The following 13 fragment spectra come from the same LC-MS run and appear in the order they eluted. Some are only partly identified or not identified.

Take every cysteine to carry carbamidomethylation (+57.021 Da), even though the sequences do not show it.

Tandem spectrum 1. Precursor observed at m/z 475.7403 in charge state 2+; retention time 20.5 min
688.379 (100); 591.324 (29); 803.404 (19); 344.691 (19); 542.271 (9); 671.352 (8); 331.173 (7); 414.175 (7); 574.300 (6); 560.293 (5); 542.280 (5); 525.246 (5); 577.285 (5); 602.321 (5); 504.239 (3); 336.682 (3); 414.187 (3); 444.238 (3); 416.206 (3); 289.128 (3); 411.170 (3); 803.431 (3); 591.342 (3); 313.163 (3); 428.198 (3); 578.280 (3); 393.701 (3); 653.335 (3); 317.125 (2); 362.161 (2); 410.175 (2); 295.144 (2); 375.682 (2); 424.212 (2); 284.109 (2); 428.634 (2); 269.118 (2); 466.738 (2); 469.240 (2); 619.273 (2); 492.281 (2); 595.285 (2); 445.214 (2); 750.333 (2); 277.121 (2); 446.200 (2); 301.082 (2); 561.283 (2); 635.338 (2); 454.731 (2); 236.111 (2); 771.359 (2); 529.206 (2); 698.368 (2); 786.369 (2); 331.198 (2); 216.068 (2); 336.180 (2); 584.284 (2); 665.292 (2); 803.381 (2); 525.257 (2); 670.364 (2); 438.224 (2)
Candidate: FEAVGSGQR
Confidence: very likely, 90%
Elemental formula: C40H63N13O14
Bond coverage: 3 of 8
Order taken from the database: A3-G5, S6-R9
Fragment assignments:
m/z 803.404: y8
m/z 504.239: b5
m/z 466.738: precursor-H2O^2
m/z 277.121: b2
m/z 786.369: y8-NH3

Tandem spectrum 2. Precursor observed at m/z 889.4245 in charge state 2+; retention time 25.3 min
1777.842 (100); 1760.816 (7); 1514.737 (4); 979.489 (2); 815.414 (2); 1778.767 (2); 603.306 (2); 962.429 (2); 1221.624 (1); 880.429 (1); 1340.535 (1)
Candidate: TYYENKYNVNNVEK
Confidence: very likely, 90%
Elemental formula: C79H116N20O27
Bond coverage: 4 of 13
Order taken from the database: T1-E4, N5-K6, N8-V9, N10-K14
Fragment assignments:
m/z 1777.842: precursor
m/z 979.489: y8
m/z 603.306: y5
m/z 962.429: b7
m/z 1221.624: y10
m/z 880.429: precursor-H2O^2

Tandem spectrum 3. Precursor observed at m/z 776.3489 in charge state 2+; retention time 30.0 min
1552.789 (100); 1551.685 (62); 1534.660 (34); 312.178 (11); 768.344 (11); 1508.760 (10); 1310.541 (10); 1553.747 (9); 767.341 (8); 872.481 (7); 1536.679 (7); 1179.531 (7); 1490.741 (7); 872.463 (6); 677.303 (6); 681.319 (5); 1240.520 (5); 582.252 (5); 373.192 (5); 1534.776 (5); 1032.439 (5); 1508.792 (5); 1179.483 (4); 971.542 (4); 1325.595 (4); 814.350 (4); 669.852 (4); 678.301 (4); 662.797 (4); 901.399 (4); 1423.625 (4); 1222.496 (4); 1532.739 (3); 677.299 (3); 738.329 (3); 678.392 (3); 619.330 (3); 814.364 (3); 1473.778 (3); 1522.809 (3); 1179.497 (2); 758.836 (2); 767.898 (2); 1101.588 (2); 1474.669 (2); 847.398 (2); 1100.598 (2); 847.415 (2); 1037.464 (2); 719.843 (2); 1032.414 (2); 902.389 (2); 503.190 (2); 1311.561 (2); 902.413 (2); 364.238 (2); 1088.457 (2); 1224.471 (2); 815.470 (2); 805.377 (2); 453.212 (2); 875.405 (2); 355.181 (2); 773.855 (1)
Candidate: QLMFMSHSYDHR
Confidence: near certain, 99%
Elemental formula: C67H98N20O19S2
Bond coverage: 8 of 11
Order taken from the database: S8-D10, H11-R12
Fragment assignments:
m/z 1551.685: precursor
m/z 312.178: y2
m/z 1310.541: y10
m/z 767.341: precursor-H2O^2
m/z 1240.520: b10
m/z 373.192: b3
m/z 1032.439: y8
m/z 901.399: y7
m/z 1423.625: y11
m/z 1222.496: b10-H2O
m/z 677.299: y5
m/z 738.329: b6
m/z 814.364: y6
m/z 1179.497: y9
m/z 847.398: a7
m/z 875.405: b7
m/z 355.181: b3-H2O

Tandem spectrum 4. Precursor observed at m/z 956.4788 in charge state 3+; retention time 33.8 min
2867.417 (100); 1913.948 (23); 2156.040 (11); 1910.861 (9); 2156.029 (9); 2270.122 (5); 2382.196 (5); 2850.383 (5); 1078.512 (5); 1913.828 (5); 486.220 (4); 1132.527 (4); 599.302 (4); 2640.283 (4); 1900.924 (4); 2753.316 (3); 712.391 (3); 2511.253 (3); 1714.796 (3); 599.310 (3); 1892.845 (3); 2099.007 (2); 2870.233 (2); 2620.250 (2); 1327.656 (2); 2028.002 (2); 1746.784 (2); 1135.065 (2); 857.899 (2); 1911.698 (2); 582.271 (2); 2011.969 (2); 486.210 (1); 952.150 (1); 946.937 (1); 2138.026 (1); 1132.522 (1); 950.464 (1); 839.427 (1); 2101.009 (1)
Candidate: INEELIGAQGKPQEIDGYYRTDETK
Confidence: very likely, 90%
Elemental formula: C124H195N33O45
Bond coverage: 10 of 24
Order taken from the database: I1-N2, A8-Q9, G10-K11, P12-D16, G17-E23, T24-K25
Fragment assignments:
m/z 2867.417: precursor
m/z 2156.029: y19
m/z 2382.196: y21
m/z 1078.512: y19^2
m/z 486.220: b4
m/z 1132.527: y9
m/z 599.302: b5
m/z 2640.283: y23
m/z 712.391: b6
m/z 2511.253: y22
m/z 1714.796: y14
m/z 2099.007: y18
m/z 2620.250: b23
m/z 1135.065: y20^2
m/z 857.899: y14^2
m/z 582.271: b5-NH3
m/z 2138.026: y19-H2O
m/z 950.464: y16^2
m/z 2101.009: b19-H2O

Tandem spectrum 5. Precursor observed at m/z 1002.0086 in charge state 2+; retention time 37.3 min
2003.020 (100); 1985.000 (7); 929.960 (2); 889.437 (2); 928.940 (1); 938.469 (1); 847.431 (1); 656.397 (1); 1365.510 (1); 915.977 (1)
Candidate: KVTVDINGKVETDMYYK
Confidence: toss-up, 60%
Could also be: anything else [toss-up, 40%]
Fragment assignments:
m/z 2003.020: precursor
m/z 928.940: b16^2
m/z 847.431: b15^2
m/z 656.397: b6

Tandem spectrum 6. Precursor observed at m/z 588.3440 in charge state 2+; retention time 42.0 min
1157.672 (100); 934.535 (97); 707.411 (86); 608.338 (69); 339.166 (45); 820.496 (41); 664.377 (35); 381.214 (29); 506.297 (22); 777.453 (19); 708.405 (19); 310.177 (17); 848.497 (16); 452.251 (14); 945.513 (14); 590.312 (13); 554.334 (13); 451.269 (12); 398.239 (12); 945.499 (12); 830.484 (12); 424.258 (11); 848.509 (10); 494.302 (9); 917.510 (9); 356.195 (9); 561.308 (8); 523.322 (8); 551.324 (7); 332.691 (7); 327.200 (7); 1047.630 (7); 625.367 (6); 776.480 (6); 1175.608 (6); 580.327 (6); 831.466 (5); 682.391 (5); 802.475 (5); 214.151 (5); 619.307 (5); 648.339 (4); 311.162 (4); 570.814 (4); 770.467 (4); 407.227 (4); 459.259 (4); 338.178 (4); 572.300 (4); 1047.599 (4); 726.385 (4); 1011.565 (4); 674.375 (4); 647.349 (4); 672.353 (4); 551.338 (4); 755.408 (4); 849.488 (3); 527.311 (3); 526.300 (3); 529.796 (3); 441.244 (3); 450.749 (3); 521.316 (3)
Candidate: QINLVNIAYK
Confidence: near certain, 99%
Elemental formula: C54H90N14O15
Bond coverage: 8 of 9
Order taken from the database: Y9-K10
Fragment assignments:
m/z 934.535: y8
m/z 707.411: y6
m/z 608.338: y5
m/z 339.166: b3-NH3
m/z 820.496: y7
m/z 664.377: b6-H2O
m/z 381.214: y3
m/z 310.177: y2
m/z 848.497: b8-H2O
m/z 452.251: b4-NH3
m/z 451.269: b4-H2O
m/z 398.239: int VNIA
m/z 494.302: y4
m/z 917.510: y8-NH3
m/z 356.195: b3
m/z 551.324: b5-NH3
m/z 1047.630: y9
m/z 682.391: b6
m/z 459.259: y8-NH3^2
m/z 338.178: b3-H2O
m/z 1011.565: b9-H2O
m/z 849.488: b8-NH3
m/z 441.244: int NLVN

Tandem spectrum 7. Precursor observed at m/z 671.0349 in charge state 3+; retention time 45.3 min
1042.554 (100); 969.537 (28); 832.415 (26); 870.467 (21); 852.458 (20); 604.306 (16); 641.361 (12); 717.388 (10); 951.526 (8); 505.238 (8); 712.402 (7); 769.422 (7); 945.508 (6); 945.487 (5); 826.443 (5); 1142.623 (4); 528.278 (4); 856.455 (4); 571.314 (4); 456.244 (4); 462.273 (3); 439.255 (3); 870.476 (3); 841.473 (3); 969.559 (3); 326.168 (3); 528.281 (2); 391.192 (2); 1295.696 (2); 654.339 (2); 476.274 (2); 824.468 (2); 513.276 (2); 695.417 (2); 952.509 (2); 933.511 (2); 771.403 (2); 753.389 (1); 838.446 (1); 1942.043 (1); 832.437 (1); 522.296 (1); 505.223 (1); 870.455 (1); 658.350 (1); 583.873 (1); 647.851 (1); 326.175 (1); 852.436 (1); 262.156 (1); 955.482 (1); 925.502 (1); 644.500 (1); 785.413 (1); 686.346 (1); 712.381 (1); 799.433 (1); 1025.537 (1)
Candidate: GKGDVAIAGTVPLDIVNESR
Confidence: near certain, 99%
Elemental formula: C86H147N25O30
Bond coverage: 12 of 19
Order taken from the database: G1-A6, E18-R20
Fragment assignments:
m/z 1042.554: y9
m/z 969.537: b11
m/z 832.415: y7
m/z 870.467: b10
m/z 852.458: b10-H2O
m/z 604.306: y5
m/z 641.361: b7
m/z 717.388: y6
m/z 951.526: b11-H2O
m/z 505.238: y4
m/z 712.402: b8
m/z 769.422: b9
m/z 945.508: y8
m/z 528.278: b6
m/z 571.314: y10^2
m/z 456.244: int IVNE
m/z 439.255: int PLDI
m/z 326.168: int PLD
m/z 391.192: y3
m/z 952.509: b11-NH3
m/z 647.851: b14^2
m/z 1025.537: y9-NH3

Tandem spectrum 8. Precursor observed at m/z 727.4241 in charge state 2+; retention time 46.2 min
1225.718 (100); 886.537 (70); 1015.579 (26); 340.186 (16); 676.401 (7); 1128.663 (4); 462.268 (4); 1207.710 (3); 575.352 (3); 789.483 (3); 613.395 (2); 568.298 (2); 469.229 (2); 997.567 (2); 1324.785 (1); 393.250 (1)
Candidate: EVPIEPITITVSR
Confidence: near certain, 99%
Elemental formula: C65H112N16O21
Bond coverage: 9 of 12
Order taken from the database: T10-R13
Fragment assignments:
m/z 1225.718: y11
m/z 886.537: y8
m/z 1015.579: y9
m/z 340.186: int PIE
m/z 676.401: y6
m/z 1128.663: y10
m/z 462.268: y4
m/z 1207.710: y11-H2O
m/z 575.352: y5
m/z 789.483: y7
m/z 568.298: b5
m/z 997.567: y9-H2O
m/z 1324.785: y12

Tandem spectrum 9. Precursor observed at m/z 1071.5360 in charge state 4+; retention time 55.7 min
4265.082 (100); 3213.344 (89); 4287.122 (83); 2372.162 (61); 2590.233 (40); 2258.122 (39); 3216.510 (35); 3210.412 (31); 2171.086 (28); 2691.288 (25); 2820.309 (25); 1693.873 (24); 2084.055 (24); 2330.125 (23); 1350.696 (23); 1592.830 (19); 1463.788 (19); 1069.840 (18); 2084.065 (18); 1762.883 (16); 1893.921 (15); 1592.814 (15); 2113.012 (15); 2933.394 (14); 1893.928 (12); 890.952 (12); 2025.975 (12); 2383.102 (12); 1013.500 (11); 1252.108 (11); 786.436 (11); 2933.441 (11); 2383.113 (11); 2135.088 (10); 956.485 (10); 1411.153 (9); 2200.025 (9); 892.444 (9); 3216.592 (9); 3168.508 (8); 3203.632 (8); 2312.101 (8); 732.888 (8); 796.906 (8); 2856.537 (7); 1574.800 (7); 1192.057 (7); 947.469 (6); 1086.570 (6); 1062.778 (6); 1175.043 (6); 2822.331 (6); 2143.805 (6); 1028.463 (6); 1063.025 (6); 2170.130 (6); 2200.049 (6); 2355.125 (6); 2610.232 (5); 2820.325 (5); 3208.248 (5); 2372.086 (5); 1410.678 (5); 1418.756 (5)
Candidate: TKESLQVYSSNIIETSMNSSPVLYSEVTEIENNKGYTK
Confidence: very likely, 90%
Elemental formula: C185H296N46O68S
Bond coverage: 10 of 37
Order taken from the database: T1-V7, Y8-I12, P21-K38
Fragment assignments:
m/z 2372.162: y21
m/z 2590.233: y23
m/z 2258.122: y20
m/z 2171.086: y19
m/z 2691.288: y24
m/z 1693.873: b15
m/z 2084.055: y18
m/z 1350.696: b12
m/z 1463.788: b13
m/z 1762.883: b16-H2O
m/z 1592.814: b14
m/z 2113.012: b19
m/z 2933.394: y26
m/z 1893.928: b17-H2O
m/z 890.952: b16^2
m/z 2025.975: b18
m/z 1013.500: b18^2
m/z 1252.108: y22^2
m/z 786.436: b7
m/z 796.906: b14^2
m/z 1574.800: b14-H2O
m/z 947.469: b17-H2O^2
m/z 2200.049: b20
m/z 2355.125: y21-NH3
m/z 2820.325: y25
m/z 1410.678: y25^2

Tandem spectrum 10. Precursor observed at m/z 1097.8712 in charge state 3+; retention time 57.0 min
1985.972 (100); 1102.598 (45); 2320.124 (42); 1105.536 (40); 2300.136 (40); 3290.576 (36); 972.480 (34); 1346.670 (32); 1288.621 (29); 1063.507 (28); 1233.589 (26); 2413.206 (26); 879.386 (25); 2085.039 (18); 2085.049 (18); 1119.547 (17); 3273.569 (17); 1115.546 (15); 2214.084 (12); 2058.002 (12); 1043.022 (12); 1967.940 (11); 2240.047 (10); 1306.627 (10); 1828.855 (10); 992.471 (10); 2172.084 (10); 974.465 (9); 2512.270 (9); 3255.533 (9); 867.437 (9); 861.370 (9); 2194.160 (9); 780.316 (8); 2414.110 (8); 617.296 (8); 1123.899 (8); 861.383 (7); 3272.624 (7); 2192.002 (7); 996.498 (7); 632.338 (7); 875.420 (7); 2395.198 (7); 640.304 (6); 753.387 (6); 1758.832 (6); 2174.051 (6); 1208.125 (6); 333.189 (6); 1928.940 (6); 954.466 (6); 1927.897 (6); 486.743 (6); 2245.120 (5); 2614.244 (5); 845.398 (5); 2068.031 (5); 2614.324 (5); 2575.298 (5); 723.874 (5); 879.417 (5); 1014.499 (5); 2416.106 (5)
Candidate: DGGNSFTTVLAGSVPNNGSAVINFPNEDIASAR
Confidence: very likely, 90%
Elemental formula: C140H219N41O51
Bond coverage: 14 of 32
Order taken from the database: D1-T8, P15-V21, N26-E27, D28-A30, S31-R33
Fragment assignments:
m/z 1985.972: y19
m/z 2320.124: b24
m/z 2300.136: y23
m/z 972.480: y9
m/z 1346.670: y12
m/z 1288.621: b14-H2O
m/z 1063.507: b11
m/z 1233.589: y11
m/z 2413.206: y24
m/z 879.386: b9
m/z 2085.039: y20
m/z 1119.547: y10
m/z 1043.022: y20^2
m/z 1967.940: y19-H2O
m/z 1306.627: b14
m/z 1828.855: b20-H2O
m/z 992.471: b10
m/z 2172.084: y21
m/z 974.465: b10-H2O
m/z 2512.270: y25
m/z 861.370: b9-H2O
m/z 780.316: b8
m/z 617.296: y11^2
m/z 632.338: y6
m/z 875.420: y8
m/z 2395.198: y24-H2O
m/z 333.189: y3
m/z 954.466: y9-H2O
m/z 1927.897: b21-H2O
m/z 486.743: y9^2
m/z 2068.031: y20-NH3
m/z 879.417: y17-NH3^2

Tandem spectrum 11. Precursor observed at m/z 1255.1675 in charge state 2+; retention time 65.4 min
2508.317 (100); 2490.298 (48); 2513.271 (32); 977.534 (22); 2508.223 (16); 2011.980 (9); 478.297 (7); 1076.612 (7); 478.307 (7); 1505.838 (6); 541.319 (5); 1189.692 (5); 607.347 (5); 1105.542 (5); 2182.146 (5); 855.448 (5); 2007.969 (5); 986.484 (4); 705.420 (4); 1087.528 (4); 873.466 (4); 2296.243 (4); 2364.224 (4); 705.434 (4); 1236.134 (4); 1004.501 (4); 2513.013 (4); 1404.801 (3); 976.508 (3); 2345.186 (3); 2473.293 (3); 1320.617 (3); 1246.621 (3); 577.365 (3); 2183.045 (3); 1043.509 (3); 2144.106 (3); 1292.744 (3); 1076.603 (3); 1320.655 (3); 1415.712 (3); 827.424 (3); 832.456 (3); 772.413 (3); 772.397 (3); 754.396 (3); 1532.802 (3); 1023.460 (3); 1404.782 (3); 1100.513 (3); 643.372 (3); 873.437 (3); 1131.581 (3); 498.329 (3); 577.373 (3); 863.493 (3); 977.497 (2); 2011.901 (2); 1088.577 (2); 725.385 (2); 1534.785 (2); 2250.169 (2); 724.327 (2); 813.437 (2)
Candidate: VDILTTETMTNTLVNSAQVFAIK
Confidence: near certain, 99%
Elemental formula: C110H185N27O37S
Bond coverage: 14 of 22
Order taken from the database: V1-I3, L4-T6, N11-T12, S16-A17, F20-A21, I22-K23
Fragment assignments:
m/z 977.534: y9
m/z 478.297: y4
m/z 1076.612: y10
m/z 1505.838: y14
m/z 1189.692: y11
m/z 1105.542: b10
m/z 2182.146: y20
m/z 855.448: b8-H2O
m/z 986.484: b9-H2O
m/z 1087.528: b10-H2O
m/z 873.466: b8
m/z 705.434: y6
m/z 1004.501: b9
m/z 976.508: a9
m/z 2345.186: b22-H2O
m/z 1320.617: b12
m/z 1415.712: b13-H2O
m/z 772.413: b7
m/z 754.396: b7-H2O
m/z 1532.802: b14
m/z 1404.782: y13
m/z 643.372: b6
m/z 577.373: y5
m/z 863.493: y8
m/z 2250.169: b21

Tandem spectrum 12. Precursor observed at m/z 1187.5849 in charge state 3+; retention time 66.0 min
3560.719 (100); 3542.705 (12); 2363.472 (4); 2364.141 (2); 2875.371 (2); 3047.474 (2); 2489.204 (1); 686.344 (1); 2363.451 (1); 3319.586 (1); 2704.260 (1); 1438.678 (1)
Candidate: QLGGSATAGLESSMSTLAGNFDSVRDFVVTGAEASK
Confidence: toss-up, 60%
Could also be: anything else [toss-up, 40%]
Fragment assignments:
m/z 3560.719: precursor
m/z 2875.371: y28
m/z 3047.474: y30
m/z 2489.204: y24
m/z 686.344: b8
m/z 3319.586: y34

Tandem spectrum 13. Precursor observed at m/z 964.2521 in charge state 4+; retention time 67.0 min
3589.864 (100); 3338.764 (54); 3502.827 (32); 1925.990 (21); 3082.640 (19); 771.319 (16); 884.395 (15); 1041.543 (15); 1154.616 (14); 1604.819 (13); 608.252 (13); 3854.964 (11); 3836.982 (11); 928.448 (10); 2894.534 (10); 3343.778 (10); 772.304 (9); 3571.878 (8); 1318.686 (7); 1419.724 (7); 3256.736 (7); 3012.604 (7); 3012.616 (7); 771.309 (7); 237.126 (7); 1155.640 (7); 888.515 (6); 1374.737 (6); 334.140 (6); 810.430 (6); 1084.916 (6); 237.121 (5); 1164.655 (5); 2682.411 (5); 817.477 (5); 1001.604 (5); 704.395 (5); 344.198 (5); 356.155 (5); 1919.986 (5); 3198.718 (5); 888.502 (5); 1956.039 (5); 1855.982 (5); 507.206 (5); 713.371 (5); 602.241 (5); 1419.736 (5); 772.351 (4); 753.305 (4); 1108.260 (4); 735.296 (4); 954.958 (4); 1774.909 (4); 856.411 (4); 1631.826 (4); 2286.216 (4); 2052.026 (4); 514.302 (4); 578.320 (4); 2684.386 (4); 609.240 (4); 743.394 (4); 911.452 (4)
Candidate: TYSYSGLAQTVVDGKNTLVLDTEYAYIALSDKGVAK
Confidence: very likely, 90%
Elemental formula: C173H273N41O58
Bond coverage: 10 of 35
Order taken from the database: T1-Y2, Y4-S5, G6-L7, A8-L18, V19-A25, S30-K36
Fragment assignments:
m/z 3589.864: y34
m/z 3502.827: y33
m/z 3082.640: y29
m/z 3571.878: y34-H2O
m/z 888.515: y9
m/z 334.140: b3-H2O
m/z 1084.916: y31^3
m/z 237.121: a2
m/z 1164.655: y11
m/z 817.477: y8
m/z 1001.604: y10
m/z 704.395: y7
m/z 1956.039: y18
m/z 602.241: b5
m/z 772.351: b7

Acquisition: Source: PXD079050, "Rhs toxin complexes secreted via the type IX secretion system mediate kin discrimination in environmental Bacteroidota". The sample is from Chryseobacterium nematophagum. Overnight culture supernatants were filtered and proteins precipitated with TCA, then digested with trypsin by FASP. Peptides were run by nanoLC on a C18 Aurora column coupled to a timsTOF HT in DDA-PASEF mode. Conditions of this sample: material: culture supernatant (secreted proteins); genotype: wild type; time: overnight culture; extract: TCA precipitation. The protease used was trypsin. The spectra were recorded on timsTOF HT.